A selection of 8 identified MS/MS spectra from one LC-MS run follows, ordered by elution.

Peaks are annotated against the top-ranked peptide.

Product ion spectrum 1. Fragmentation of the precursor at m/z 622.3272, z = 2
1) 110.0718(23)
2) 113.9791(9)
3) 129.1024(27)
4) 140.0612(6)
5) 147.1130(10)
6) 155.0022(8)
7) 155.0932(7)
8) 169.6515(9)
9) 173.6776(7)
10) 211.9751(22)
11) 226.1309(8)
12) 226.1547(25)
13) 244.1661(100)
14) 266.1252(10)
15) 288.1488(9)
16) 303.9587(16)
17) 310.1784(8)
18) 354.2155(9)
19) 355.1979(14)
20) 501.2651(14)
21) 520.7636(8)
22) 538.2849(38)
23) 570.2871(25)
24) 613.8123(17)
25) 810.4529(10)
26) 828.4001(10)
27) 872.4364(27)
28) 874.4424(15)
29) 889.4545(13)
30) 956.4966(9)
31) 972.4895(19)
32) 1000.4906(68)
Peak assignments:
147.1130: y1 +K
244.1661: y2 +P
501.2651: y4 +EQ
828.4001: y7 +PTE
956.4966: y8 +K
288.1488: b2 +MR
872.4364: b7
1000.4906: b8 +Q
129.1024: y1-H2O
226.1547: y2-H2O
354.2155: y3-H2O
355.1979: y3-NH3
972.4895: a8
613.8123: parent-NH3 2+
Putative peptide: MRKPTEEQPK (99%)
Cleavages seen: 6 of 9; Organism: Mus musculus

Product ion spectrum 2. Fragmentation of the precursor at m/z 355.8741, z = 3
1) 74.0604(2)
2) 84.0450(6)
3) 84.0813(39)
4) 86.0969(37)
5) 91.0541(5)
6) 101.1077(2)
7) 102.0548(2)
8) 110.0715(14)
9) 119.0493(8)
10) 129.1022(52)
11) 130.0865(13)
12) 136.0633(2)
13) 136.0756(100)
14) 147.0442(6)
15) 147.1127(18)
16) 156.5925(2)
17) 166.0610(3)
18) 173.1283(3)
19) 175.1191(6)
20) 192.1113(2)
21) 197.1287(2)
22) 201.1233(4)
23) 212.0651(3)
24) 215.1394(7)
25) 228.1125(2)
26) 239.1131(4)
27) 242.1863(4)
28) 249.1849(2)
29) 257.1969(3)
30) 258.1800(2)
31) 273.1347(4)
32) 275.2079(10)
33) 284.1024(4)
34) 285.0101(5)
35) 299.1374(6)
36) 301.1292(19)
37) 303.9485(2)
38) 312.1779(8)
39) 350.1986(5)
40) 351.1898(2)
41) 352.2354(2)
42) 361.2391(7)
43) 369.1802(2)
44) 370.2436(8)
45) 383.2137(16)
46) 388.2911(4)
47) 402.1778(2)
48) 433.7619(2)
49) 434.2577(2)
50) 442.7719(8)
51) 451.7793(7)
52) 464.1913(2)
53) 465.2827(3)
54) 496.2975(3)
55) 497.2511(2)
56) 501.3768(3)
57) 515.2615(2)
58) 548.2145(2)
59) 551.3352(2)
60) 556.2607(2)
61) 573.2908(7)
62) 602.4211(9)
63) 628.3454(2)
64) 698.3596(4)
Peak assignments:
147.1127: y1 +K
74.0604: y1 2+
275.2079: y2 +K
388.2911: y3 +I
501.3768: y4 +L
602.4211: y5 +T
370.2436: y6 2+ +H
451.7793: y7 2+ +Y
464.1913: b3 +YYH
129.1022: y1-H2O
130.0865: y1-NH3
257.1969: y2-H2O
258.1800: y2-NH3
361.2391: y6-H2O 2+
442.7719: y7-H2O 2+
299.1374: a2
350.1986: parent-NH3 3+
197.1287: TL-H2O internal
215.1394: TL internal
239.1131: HT internal
242.1863: IK internal
273.1347: YH-CO internal
301.1292: YH internal
402.1778: YHT internal
465.2827: HTLI internal
515.2615: YHTL internal
84.0813: imm. K-NH3
86.0969: imm. L/I
101.1077: imm. K
110.0715: imm. H
136.0756: imm. Y
Putative peptide: YYHTLIKK (99%)
Cleavages seen: 7 of 7; Organism: Mus musculus
Likely interfering peptide: KELSDIAHR, 3+, precursor 356.86. Ions: y1 175.1191, y2 312.1779, y3 383.2137, y4 496.2975, b5 573.2908, y6 698.3596

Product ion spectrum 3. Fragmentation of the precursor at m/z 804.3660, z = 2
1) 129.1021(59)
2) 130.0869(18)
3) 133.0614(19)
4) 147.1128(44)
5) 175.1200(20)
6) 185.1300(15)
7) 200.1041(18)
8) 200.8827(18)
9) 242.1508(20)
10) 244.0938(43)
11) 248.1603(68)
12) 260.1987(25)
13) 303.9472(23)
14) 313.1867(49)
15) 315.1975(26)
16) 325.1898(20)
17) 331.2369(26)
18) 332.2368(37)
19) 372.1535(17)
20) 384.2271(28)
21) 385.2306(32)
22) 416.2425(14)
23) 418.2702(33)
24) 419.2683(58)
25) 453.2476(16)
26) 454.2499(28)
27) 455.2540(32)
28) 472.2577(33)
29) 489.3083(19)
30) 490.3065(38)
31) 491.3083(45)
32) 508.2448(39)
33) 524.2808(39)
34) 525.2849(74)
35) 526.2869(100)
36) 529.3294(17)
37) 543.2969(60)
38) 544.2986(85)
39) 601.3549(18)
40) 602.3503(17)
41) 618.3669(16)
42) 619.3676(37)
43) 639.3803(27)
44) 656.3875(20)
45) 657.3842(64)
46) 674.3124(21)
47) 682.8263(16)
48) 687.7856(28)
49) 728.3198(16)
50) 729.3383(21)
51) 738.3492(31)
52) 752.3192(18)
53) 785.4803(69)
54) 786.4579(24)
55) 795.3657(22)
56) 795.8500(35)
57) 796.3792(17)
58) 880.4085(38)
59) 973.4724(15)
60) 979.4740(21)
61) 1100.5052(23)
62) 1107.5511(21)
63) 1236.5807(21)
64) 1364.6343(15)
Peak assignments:
147.1128: y1 +K
248.1603: y2 +T
508.2448: y4 +ME
752.3192: y6 +ED
880.4085: y7 +K
979.4740: y8 +V
1107.5511: y9 +Q
1236.5807: y10 +E
1364.6343: y11 +Q
682.8263: y11 2+
244.0938: b2 +DQ
372.1535: b3 +Q
728.3198: b6 +EQV
1100.5052: b9 +KED
129.1021: y1-H2O
130.0869: y1-NH3
674.3124: y11-NH3 2+
738.3492: y12-NH3 2+
795.3657: parent-H2O 2+
795.8500: parent-NH3 2+
Putative peptide: DQQEQVKEDMETK (99%)
Cleavages seen: 9 of 12

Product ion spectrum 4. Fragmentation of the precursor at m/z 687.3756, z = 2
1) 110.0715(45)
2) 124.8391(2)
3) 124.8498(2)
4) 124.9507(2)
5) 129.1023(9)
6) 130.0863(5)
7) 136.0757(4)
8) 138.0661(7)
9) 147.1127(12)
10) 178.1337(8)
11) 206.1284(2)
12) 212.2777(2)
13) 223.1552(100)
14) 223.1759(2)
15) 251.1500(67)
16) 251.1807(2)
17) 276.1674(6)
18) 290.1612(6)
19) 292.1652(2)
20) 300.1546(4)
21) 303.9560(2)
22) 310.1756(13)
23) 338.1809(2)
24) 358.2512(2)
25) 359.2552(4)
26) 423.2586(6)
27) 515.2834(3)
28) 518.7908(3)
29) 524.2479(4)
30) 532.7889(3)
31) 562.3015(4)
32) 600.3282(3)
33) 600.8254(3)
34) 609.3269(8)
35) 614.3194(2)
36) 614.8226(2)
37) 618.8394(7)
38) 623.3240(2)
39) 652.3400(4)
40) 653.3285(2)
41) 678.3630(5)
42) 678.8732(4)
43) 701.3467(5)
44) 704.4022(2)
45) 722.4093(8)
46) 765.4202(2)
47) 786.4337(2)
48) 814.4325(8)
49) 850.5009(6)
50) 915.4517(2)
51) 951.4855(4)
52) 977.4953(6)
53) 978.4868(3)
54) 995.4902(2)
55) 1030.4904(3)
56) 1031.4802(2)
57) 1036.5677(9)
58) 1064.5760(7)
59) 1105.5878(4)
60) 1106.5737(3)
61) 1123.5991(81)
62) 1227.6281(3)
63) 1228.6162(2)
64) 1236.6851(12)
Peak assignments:
147.1127: y1 +K
310.1756: y2 +Y
423.2586: y3 +L
609.3269: y5 +GE
722.4093: y6 +L
850.5009: y7 +K
1036.5677: y9 +GE
518.7908: y9 2+
1123.5991: y10 +S
562.3015: y10 2+
1236.6851: y11 +I
618.8394: y11 2+
251.1500: b2 +HI
338.1809: b3 +S
524.2479: b5 +GE
652.3400: b6 +K
765.4202: b7 +L
951.4855: b9 +GE
1064.5760: b10 +L
532.7889: b10 2+
1227.6281: b11 +Y
614.3194: b11 2+
129.1023: y1-H2O
130.0863: y1-NH3
292.1652: y2-H2O
704.4022: y6-H2O
1105.5878: y10-H2O
1106.5737: y10-NH3
223.1552: a2
678.3630: parent-H2O 2+
300.1546: LGE internal
110.0715: imm. H
136.0757: imm. Y
614.8226: b11 2+ isotope
Putative peptide: HISGEKLGELYK (99%)
Cleavages seen: 9 of 11; Organism: Mus musculus

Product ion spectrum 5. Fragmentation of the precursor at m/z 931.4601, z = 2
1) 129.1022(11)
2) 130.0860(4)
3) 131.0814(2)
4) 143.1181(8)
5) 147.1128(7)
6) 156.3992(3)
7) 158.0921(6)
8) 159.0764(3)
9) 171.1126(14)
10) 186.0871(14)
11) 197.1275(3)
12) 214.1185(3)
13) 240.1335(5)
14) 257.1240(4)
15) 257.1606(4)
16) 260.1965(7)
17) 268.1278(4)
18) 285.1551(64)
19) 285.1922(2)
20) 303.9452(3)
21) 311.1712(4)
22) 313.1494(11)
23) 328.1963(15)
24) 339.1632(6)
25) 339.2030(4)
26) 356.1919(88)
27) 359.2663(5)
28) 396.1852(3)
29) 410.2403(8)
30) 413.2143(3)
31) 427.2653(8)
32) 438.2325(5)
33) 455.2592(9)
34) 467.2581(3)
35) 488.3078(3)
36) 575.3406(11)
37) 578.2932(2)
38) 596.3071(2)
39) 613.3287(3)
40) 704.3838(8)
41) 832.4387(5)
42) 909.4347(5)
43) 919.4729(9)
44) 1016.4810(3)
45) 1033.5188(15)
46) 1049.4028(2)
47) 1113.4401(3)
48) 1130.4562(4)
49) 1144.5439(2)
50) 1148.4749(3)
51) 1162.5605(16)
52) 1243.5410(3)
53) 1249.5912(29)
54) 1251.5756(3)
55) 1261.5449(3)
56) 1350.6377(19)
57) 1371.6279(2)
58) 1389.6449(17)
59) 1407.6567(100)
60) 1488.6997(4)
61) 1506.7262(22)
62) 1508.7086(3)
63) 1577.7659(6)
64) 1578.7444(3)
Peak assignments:
147.1128: y1 +K
260.1965: y2 +I
359.2663: y3 +V
488.3078: y4 +E
575.3406: y5 +S
704.3838: y6 +E
832.4387: y7 +Q
919.4729: y8 +S
1033.5188: y9 +N
1162.5605: y10 +E
1249.5912: y11 +S
1350.6377: y12 +T
1407.6567: y13 +G
1506.7262: y14 +V
1577.7659: y15 +A
171.1126: b2 +AV
285.1551: b3 +N
356.1919: b4 +A
455.2592: b5 +V
613.3287: b7 +GT
129.1022: y1-H2O
130.0860: y1-NH3
1016.4810: y9-NH3
1144.5439: y10-H2O
1389.6449: y13-H2O
268.1278: b3-NH3
339.1632: b4-NH3
438.2325: b5-NH3
596.3071: b7-NH3
143.1181: a2
257.1606: a3
328.1963: a4
427.2653: a5
131.0814: GT-CO internal
158.0921: NA-CO internal
159.0764: GT internal
186.0871: NA internal
214.1185: VN internal
Putative peptide: AVNAVGTSENSQESEVIK (99%)
Cleavages seen: 16 of 17; Organism: Mus musculus

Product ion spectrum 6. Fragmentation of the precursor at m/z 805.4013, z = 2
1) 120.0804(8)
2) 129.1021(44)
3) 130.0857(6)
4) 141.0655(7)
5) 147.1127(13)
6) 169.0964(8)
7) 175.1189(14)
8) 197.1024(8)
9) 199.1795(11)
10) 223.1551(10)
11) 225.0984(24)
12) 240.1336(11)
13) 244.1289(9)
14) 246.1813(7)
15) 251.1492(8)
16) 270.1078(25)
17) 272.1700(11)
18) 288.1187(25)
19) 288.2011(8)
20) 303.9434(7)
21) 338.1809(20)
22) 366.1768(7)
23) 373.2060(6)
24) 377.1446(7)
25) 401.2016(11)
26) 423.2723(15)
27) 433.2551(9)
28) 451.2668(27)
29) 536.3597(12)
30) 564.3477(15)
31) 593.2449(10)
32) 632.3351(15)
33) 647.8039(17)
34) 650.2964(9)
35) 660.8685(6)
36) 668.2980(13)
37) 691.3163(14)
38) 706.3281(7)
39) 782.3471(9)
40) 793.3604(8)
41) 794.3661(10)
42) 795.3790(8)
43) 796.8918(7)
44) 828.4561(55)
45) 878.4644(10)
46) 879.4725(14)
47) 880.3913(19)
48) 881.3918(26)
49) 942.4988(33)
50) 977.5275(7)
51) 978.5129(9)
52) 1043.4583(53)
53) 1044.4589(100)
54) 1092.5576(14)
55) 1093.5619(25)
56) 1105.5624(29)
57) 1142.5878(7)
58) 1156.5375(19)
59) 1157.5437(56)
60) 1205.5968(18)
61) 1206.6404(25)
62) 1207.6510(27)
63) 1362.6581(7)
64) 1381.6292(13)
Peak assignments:
175.1189: y1 +R
288.2011: y2 +L
632.3351: y6
828.4561: y8 +PV
942.4988: y9 +N
1105.5624: y10 +Y
377.1446: b3 +FND
668.2980: b5 +KY
782.3471: b6 +N
650.2964: b5-H2O
796.8918: parent-NH3 2+
120.0804: imm. F
Putative peptide: FNDKYNPVGASELR (99%)
Cleavages seen: 7 of 13; Organism: Mus musculus

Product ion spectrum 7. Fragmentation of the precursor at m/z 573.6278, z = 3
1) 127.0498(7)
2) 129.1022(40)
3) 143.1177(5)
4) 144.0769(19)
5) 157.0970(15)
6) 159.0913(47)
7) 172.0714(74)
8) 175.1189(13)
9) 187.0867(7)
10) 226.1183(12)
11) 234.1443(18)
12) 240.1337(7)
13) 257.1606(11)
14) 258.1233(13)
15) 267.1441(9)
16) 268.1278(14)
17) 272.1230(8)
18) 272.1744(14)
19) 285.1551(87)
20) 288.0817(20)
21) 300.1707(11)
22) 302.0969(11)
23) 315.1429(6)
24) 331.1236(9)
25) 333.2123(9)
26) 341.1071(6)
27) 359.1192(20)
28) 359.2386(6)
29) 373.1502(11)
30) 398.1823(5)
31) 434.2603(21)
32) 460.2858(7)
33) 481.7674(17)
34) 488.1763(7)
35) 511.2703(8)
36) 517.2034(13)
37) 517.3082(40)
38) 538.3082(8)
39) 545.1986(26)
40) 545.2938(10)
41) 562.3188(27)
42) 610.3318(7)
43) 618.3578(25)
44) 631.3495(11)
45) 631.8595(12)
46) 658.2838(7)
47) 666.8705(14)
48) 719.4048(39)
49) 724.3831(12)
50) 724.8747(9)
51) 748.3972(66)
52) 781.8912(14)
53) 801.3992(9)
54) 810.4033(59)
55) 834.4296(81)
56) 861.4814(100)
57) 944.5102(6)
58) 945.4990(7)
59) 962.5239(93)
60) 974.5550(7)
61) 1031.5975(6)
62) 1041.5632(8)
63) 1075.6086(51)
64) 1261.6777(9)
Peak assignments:
175.1189: y1 +R
359.2386: y3 +AL
460.2858: y4 +T
517.3082: y5 +G
618.3578: y6 +T
719.4048: y7 +T
834.4296: y8 +D
962.5239: y9 +K
481.7674: y9 2+
1075.6086: y10 +I
538.3082: y10 2+
1261.6777: y11 +W
631.3495: y11 2+
666.8705: y12 2+ +A
724.3831: y13 2+ +D
781.8912: y14 2+ +D
810.4033: y15 2+ +G
157.0970: b2 +VG
272.1230: b3 +D
944.5102: y9-H2O
945.4990: y9-NH3
801.3992: y15-H2O 2+
129.1022: a2
258.1233: AW internal
272.1744: WI-CO internal
288.0817: GDD internal
300.1707: WI internal
302.0969: DDA internal
359.1192: GDDA internal
373.1502: DAW internal
488.1763: DDAW internal
159.0913: imm. W
Putative peptide: VGDDAWIKDTTGTALR (99%)
Cleavages seen: 14 of 15; Organism: Mus musculus
Likely interfering peptide: NGILWQTVSK, 2+, precursor 573.32. Ions: b2 172.0714, y2 234.1443, b3 285.1551, y3 333.2123, y4 434.2603, y5 562.3188, y6 748.3972, y7 861.4814

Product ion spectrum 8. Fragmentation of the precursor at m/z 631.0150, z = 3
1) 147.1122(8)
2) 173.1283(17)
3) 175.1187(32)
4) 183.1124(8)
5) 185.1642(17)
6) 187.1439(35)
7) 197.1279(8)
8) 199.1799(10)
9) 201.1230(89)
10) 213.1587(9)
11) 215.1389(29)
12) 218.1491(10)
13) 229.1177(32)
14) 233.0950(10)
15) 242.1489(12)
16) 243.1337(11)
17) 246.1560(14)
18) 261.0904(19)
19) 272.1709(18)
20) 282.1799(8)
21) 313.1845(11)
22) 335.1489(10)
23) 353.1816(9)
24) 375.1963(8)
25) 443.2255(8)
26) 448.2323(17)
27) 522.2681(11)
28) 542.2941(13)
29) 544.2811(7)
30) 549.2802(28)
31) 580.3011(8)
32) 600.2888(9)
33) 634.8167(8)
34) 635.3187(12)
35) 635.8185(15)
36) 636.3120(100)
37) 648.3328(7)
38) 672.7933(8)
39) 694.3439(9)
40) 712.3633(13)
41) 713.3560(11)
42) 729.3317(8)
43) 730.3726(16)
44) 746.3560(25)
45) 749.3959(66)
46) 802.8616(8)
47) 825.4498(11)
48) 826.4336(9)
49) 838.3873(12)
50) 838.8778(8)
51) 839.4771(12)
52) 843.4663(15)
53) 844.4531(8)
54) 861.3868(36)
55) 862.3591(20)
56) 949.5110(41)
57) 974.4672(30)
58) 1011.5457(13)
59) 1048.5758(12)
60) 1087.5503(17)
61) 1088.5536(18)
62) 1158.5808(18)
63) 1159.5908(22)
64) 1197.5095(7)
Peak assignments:
175.1187: y1 +R
335.1489: y2 +C(+57.02)
448.2323: y3 +L
549.2802: y4 +T
636.3120: y5 +S
749.3959: y6 +L
949.5110: y8 +SL
1048.5758: y9 +V
201.1230: b2 +LS
443.2255: b4 +NQ
542.2941: b5 +V
730.3726: b7 +ST
183.1124: b2-H2O
712.3633: b7-H2O
825.4498: b8-H2O
826.4336: b8-NH3
1011.5457: b10-H2O
173.1283: a2
185.1642: IV-CO internal
187.1439: TI-CO internal
197.1279: TI-H2O internal
213.1587: IV internal
215.1389: TI internal
Putative peptide: LSNQVSTIVSLLSTLC(+57.02)R (99%)
Cleavages seen: 12 of 16; Organism: Mus musculus

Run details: Species sampled: Mus musculus. The sample was digested using trypsin. Note that the data were acquired on Q Exactive HF with HCD fragmentation.